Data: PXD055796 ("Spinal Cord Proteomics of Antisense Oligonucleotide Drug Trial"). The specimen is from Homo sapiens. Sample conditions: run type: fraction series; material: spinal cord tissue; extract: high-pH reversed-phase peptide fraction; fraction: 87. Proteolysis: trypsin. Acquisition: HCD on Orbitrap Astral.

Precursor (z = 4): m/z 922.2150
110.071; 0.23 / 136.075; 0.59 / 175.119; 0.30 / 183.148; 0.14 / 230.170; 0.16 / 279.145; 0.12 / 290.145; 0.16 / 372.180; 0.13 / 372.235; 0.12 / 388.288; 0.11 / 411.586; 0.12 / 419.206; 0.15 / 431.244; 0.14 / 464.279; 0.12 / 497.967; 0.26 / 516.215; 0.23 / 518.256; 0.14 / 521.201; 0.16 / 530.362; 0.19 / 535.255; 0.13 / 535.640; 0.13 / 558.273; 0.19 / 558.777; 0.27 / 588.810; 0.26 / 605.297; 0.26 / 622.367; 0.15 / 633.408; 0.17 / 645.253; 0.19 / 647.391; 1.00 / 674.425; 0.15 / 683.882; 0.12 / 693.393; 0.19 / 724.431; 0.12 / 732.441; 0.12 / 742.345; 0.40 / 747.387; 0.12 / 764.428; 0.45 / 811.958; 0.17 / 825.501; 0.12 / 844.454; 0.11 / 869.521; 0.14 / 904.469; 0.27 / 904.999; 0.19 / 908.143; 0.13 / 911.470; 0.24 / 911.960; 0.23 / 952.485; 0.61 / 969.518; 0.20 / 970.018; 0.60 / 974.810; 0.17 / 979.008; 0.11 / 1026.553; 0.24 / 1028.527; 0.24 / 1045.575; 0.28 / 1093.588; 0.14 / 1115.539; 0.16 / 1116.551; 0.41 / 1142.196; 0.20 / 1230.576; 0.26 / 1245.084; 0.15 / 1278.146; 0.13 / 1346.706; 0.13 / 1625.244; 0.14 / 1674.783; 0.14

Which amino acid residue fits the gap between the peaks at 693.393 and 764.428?
With a residue mass of 71.037, alanine (A) matches the gap of 71.035.

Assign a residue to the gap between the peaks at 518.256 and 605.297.
With a residue mass of 87.032, serine (S) matches the gap of 87.041.

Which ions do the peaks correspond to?
* 175.12 = y1
* 290.15 = y2
* 518.26 = y4
* 605.30 = y5
* 742.35 = y6
* 952.49 = y8
* 1115.54 = y9
* 558.27 = y9 2+
* 1230.58 = y10
* 974.81 = y22 3+
* 693.39 = b3
* 764.43 = b4
* 647.39 = b6 2+
* 811.96 = b9 2+
* 905.00 = b11 2+
* 969.52 = b12 2+
* 419.21 = y7-H2O 2+
* 516.22 = internal PTMAD
* 521.20 = internal YNQD
* 530.36 = internal PK(+304.21)
* 645.25 = internal PTMADE
* 110.07 = imm(H)
* 136.08 = imm(Y)
* 558.78 = y9 2+ iso1

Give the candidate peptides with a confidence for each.
(+304.21)-WTTAPK(+304.21)PTMADELYNQDYPIHSVEDR - near certain

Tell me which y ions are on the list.
y1, y2, y4, y5, y6, y8, y9, y10 and y22.

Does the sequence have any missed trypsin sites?
No missed cleavages.